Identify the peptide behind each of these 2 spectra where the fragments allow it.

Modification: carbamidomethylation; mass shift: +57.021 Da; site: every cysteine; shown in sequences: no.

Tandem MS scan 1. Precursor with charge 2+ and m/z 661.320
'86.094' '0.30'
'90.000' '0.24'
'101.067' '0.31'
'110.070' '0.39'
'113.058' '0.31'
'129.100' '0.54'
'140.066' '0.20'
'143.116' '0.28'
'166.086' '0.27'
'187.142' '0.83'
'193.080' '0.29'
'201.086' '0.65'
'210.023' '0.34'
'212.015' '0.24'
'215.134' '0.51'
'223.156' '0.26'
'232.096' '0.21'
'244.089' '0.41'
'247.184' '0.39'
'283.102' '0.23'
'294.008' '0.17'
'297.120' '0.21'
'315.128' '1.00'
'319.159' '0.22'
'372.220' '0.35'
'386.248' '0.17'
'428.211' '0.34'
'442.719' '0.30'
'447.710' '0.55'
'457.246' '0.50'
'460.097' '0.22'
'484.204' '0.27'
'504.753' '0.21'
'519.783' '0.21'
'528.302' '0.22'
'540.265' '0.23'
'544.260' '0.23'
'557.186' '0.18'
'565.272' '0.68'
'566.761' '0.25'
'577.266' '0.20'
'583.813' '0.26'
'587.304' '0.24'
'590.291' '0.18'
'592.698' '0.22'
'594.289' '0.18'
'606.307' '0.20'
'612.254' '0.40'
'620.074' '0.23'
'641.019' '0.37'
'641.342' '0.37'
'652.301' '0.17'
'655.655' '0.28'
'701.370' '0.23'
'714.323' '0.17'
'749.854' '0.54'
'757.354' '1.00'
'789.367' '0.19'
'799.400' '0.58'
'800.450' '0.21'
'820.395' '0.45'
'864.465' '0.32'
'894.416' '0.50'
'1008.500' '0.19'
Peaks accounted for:
757.354 y7
315.128 b3
565.272 b5
447.710 y8^2
894.416 y8
244.089 b2
110.070 imm H
428.211 b4
86.094 imm L/I
297.120 b3-H2O
577.266 y6-NH3
594.289 y6
590.291 y11^2
652.301 p-H2O^2
Peptide: [Formyl]-NTALHYAAGYGR (likely, 80%) / none of these (long shot, 20%)
Neutral mass: 1320.625 Da

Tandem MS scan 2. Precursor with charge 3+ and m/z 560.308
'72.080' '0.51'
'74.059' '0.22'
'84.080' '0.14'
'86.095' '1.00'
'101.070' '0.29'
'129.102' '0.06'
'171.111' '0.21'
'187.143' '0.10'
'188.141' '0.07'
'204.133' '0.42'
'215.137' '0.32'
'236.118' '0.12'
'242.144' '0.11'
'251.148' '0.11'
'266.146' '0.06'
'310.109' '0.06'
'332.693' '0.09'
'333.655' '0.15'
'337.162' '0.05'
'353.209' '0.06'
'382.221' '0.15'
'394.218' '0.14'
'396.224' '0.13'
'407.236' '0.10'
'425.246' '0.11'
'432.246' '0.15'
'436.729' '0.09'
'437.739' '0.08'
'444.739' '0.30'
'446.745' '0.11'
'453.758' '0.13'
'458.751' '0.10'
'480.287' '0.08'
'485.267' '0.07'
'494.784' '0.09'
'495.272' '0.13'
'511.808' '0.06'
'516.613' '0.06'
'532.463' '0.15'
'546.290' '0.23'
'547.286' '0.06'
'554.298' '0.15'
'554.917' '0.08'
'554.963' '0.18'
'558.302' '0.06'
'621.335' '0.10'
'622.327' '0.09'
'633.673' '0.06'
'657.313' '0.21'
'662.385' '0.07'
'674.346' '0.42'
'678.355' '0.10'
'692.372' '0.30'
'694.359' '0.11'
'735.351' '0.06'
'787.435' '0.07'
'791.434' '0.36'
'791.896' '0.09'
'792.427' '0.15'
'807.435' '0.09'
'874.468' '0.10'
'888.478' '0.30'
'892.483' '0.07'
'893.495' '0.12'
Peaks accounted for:
86.095 imm L/I
72.080 imm V
204.133 y2
674.346 y6
791.434 b8
215.137 internal-TL
692.372 b7
444.739 y8^2
888.478 y8
101.070 imm Q
546.290 y5
74.059 y1^2
657.313 y6-NH3
171.111 internal-AV
554.298 p-H2O^3
432.246 y4
84.080 imm K-NH3
394.218 y7^2
396.224 b8^2
446.745 b9^2
187.143 internal-TL-CO
874.468 b9-H2O
621.335 b6
437.739 b9-H2O^2
485.267 y9-H2O^2
787.435 y7
892.483 b9
129.102 y1-H2O
337.162 internal-HGAA
Peptide: LLEHGAAVTLQNLDGK (near certain, 99%)
PTMs: none
Calculated monoisotopic mass: 1677.9050 Da
Neutral mass: 1677.902 Da
Peptide ends: one end was not made by the enzyme

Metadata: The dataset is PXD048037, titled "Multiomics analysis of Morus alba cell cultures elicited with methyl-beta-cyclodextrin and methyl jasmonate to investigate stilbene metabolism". Source species: Morus alba. The sample: material: suspension culture cells; extract: total protein, phenol extraction, tryptic digest. Cleaved with trypsin. The measurements used 6550 iFunnel Q-TOF LC/MS as the mass spectrometer and CID for fragmentation.